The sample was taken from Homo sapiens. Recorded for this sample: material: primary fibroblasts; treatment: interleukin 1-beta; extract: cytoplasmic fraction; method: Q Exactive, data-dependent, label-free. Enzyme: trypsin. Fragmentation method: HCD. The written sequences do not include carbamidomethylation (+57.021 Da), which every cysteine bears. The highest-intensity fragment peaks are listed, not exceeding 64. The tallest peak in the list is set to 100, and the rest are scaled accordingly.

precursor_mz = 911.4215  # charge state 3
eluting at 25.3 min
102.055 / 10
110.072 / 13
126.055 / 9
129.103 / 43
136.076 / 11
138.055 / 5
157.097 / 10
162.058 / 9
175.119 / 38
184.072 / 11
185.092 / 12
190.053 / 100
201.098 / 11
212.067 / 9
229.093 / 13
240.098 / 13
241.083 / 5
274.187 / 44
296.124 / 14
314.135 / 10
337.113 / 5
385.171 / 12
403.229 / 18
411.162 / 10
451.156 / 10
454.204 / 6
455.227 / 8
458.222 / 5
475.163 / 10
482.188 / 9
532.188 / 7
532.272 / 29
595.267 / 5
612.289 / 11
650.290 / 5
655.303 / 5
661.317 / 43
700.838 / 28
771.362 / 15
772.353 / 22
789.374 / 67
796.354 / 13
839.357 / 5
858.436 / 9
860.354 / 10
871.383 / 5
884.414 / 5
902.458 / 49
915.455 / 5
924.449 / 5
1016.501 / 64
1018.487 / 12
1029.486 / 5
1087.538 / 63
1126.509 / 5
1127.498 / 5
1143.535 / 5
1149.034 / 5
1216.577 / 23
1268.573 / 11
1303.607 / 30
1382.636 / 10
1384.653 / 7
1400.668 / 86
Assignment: (+42.01)-M(+15.99)NNGGKAEKENTPSEANLQEEEVR 0.99
PTMs: acetylation on the N-terminus and oxidation on M1; Precursor mass error: +2.6 ppm; Protein's organism: Homo sapiens; Observed mass: 2731.243 Da; Stretches of unproven order: N2-G4, K6-E8, K9-T12
Peak labels: {"y1": 175.119, "y2": 274.187, "y3": 403.229, "y4": 532.272, "y5": 661.317, "y6": 789.374, "y7": 902.458, "y8": 1016.501, "y9": 1087.538, "y10": 1216.577, "y11": 1303.607, "y12": 1400.668, "y12^2": 700.838, "b1": 190.053, "b4": 475.163, "b5": 532.188, "b8": 860.354, "y6-H2O": 771.362, "y6-NH3": 772.353, "b2-CH4SO": 240.098, "b4-CH4SO": 411.162, "b8-CH4SO": 796.354, "b9-CH4SO": 924.449, "a1": 162.058, "int PS-CO": 157.097, "int PS": 185.092, "int NN-CO": 201.098, "int NN": 229.093, "int PSE-H2O": 296.124, "int PSE": 314.135, "int PSEA": 385.171, "int AEKE": 458.222, "imm. E": 102.055}